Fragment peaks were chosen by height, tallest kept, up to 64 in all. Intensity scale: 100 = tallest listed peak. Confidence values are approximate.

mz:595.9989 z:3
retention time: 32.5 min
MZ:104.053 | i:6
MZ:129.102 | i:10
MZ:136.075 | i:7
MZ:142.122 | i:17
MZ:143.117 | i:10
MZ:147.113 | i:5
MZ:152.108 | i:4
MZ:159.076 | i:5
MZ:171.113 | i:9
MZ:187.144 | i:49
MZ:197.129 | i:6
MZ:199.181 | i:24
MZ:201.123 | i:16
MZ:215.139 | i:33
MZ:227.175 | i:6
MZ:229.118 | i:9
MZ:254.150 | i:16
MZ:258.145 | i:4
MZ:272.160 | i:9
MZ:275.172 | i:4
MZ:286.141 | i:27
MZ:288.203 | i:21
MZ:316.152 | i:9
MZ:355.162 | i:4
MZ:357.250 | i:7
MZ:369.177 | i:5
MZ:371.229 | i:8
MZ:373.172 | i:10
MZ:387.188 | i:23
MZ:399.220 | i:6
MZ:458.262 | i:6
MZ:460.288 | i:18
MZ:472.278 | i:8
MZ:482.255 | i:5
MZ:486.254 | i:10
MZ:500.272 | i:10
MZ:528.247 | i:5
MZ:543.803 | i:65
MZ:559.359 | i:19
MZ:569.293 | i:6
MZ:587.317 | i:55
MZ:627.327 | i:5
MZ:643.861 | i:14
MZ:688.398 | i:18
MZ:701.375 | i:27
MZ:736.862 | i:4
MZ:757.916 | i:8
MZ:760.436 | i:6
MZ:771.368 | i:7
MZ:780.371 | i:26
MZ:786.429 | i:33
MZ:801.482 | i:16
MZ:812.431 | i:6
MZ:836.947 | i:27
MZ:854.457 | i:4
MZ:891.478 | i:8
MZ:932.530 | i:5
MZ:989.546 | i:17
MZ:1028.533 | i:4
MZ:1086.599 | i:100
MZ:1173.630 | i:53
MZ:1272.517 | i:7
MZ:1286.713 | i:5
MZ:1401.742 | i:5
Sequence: ITGLDISPGMLEVGKQK - 99%
Formula: C78H136N20O25S | Calculated mass: 1784.9706 Da | Error: +2.4 ppm | Matched intensity: 78% | Bonds covered: 15 of 16 | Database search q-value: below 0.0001 | Protein match: Demethylmenaquinone methyltransferase (menG, F0RB79) | Organism: Cellulophaga lytica | Precursor neutral mass: 1784.975 Da | Order not shown by the fragments: G14-K15
Explained peaks: 147.113 [y1 +K], 275.172 [y2 +Q], 460.288 [y4 +GK], 559.359 [y5 +V], 688.398 [y6 +E], 801.482 [y7 +L], 932.530 [y8 +M], 989.546 [y9 +G], 1086.599 [y10 +P], 543.803 [y10++], 1173.630 [y11 +S], 587.317 [y11++], 1286.713 [y12 +I], 643.861 [y12++], 1401.742 [y13 +D], 701.375 [y13++], 757.916 [y14++ +L], 786.429 [y15++ +G], 836.947 [y16++ +T], 215.139 [b2 +IT], 272.160 [b3 +G], 500.272 [b5 +LD], 854.457 [b9], 129.102 [y1-H2O], 258.145 [y2-NH3], 197.129 [b2-H2O], 254.150 [b3-H2O], 187.144 [a2], 472.278 [a5], 143.117 [int(GL-CO)], 159.076 [int(TG)], 171.113 [int(GL)], 201.123 [int(IS)], 229.118 [int(LD)], 286.141 [int(GLD)], 316.152 [int(DIS)], 387.188 [int(TGLD)], 528.247 [int(PGMLE)], 104.053 [imm M]
Another precursor seems to contribute: IISGGTDNHMMLIDLR, charge 3, m/z 595.97; its peaks: 227.175 [b2], 288.203 [y2], 371.229 [b4], 760.436 [y6], 891.478 [y7], 1028.533 [y8]

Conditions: Organisms in this study: Cellulophaga lytica and Pseudosulfitobacter pseudonitzschiae. The sample: material: cells from agar colonies; medium: RMAR agar (1.2% agar). Enzyme used for proteolysis: trypsin. Acquired on Orbitrap Exploris 480 with HCD.